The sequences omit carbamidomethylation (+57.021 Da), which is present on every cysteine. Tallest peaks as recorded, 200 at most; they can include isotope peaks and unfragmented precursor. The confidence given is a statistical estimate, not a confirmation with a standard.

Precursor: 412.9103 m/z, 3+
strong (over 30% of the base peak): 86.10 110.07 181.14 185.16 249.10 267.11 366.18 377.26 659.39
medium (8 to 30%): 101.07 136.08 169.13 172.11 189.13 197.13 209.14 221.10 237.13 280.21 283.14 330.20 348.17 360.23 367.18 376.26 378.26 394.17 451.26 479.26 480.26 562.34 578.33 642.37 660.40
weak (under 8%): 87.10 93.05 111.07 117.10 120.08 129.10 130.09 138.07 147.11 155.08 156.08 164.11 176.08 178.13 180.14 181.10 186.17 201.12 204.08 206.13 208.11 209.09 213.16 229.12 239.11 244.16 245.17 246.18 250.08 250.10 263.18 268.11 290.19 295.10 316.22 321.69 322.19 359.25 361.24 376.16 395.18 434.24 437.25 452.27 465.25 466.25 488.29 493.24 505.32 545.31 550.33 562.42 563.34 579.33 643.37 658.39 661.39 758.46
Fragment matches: 181.14 -> y1+ +R[Label:13C(6)]; 280.21 -> y2+ +V; 377.26 -> y3+ +P; 189.13 -> y3++; 505.32 -> y4+ +Q; 562.34 -> y5+ +G; 659.39 -> y6+ +P; 330.20 -> y6++; 758.46 -> y7+ +V; 213.16 -> b2+ +LV; 479.26 -> b4+ +EH; 578.33 -> b5+ +V; 164.11 -> y1-NH3+; 263.18 -> y2-NH3+; 359.25 -> y3-H2O+; 360.23 -> y3-NH3+; 488.29 -> y4-NH3+; 545.31 -> y5-NH3+; 642.37 -> y6-NH3+; 321.69 -> y6-NH3++; 185.16 -> a2+; 451.26 -> a4+; 550.33 -> a5+; 155.08 -> PG internal; 169.13 -> VP-CO internal; 197.13 -> VP internal; 201.12 -> VE-CO internal; 209.14 -> HV-CO internal; 229.12 -> VE internal; 237.13 -> HV internal; 239.11 -> EH-CO internal; 249.10 -> EH-H2O internal; 267.11 -> EH internal; 283.14 -> PGQ internal; 348.17 -> VEH-H2O internal; 366.18 -> VEH internal; 465.25 -> VEHV internal; 86.10 -> immonium L/I; 101.07 -> immonium Q; 110.07 -> immonium H; 87.10 -> immonium L/I isotope; 111.07 -> immonium H isotope; 186.17 -> a2+ isotope; 250.10 -> EH-H2O internal isotope; 268.11 -> EH internal isotope; 322.19 -> y6-NH3++ isotope; 361.24 -> y3-NH3+ isotope; 367.18 -> VEH internal isotope; 378.26 -> y3+ isotope; 452.27 -> a4+ isotope; 466.25 -> VEHV internal isotope; 480.26 -> b4+ isotope; 563.34 -> y5+ isotope; 579.33 -> b5+ isotope; 643.37 -> y6-NH3+ isotope; 660.40 -> y6+ isotope
Best match: LVEHVPGQPVR[Label:13C(6)]
Reliability: almost certain
PTMs: a heavy SILAC label on R11 | Molecular formula: C49[13C]6H91N17O15 | Monoisotopic mass: 1235.7082 Da | Mass error: +0.7 ppm | Share of listed intensity explained: 88% | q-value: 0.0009 | From protein: Laminin subunit alpha-2 (LAMA2, P24043) | Position in protein: 69-79 | Precursor neutral mass: 1235.709 Da

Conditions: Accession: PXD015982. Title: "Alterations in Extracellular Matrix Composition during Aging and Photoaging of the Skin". The sample material stems from Homo sapiens. Enzymatic digestion was performed using trypsin. The mass spectrometer was LTQ Orbitrap Velos.